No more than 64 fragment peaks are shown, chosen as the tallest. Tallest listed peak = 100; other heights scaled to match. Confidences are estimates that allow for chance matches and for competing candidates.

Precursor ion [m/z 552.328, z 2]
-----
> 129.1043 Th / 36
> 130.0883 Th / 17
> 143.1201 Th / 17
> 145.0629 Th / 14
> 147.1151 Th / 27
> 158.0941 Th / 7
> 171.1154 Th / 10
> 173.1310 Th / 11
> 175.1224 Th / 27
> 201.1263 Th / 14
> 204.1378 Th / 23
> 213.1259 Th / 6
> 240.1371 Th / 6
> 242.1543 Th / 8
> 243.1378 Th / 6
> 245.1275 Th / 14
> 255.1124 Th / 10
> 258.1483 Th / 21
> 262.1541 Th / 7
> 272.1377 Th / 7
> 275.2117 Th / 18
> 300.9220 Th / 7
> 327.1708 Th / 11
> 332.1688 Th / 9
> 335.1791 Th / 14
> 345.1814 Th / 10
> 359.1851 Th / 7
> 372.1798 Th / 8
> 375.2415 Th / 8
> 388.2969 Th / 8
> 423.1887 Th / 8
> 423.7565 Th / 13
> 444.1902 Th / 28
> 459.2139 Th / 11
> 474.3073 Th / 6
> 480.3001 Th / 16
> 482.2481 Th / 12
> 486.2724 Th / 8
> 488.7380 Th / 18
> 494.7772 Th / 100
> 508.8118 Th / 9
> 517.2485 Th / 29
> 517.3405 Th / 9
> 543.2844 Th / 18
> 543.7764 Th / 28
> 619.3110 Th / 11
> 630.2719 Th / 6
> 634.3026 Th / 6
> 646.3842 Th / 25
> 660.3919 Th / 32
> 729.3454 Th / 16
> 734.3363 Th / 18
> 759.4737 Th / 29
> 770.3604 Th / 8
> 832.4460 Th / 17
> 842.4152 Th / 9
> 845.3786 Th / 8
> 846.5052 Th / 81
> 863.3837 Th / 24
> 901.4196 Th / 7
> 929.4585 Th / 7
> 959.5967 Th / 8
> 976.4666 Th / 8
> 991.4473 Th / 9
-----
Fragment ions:
mz,ion
147.12,y1 +K
275.21,y2 +K
388.30,y3 +I
517.34,y4 +E
646.38,y5 +E
759.47,y6 +L
846.51,y7 +S
423.76,y7(2+)
959.60,y8 +L
480.30,y8(2+)
508.81,y9(2+) +G
145.06,b2 +SG
258.15,b3 +L
345.18,b4 +S
129.10,y1-H2O
130.09,y1-NH3
240.14,b3-H2O
327.17,b4-H2O
372.18,int(LEE)
459.21,int(SLEE)
Likeliest peptide: SGLSLEEIKK 99%
Intensity explained: 37% | Bonds covered: 9 of 9 | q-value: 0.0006 | Residues whose order the peaks leave open: none
Likely also present: DRGDWVISR/2 at m/z 552.29, with y1 175.12, y2 262.15, b2 272.14, y3 375.24, b4 444.19, y4 474.31, b5 630.27, y5 660.39, b6 729.35, y7 832.45, b8 929.46

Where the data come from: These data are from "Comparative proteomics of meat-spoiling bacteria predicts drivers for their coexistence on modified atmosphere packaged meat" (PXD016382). Sample conditions: material: bacterial cells; medium: meat simulation medium; time: exponential growth phase. Proteins were proteolysed with trypsin. Acquisition details: instrument Q Exactive HF-X, fragmentation HCD.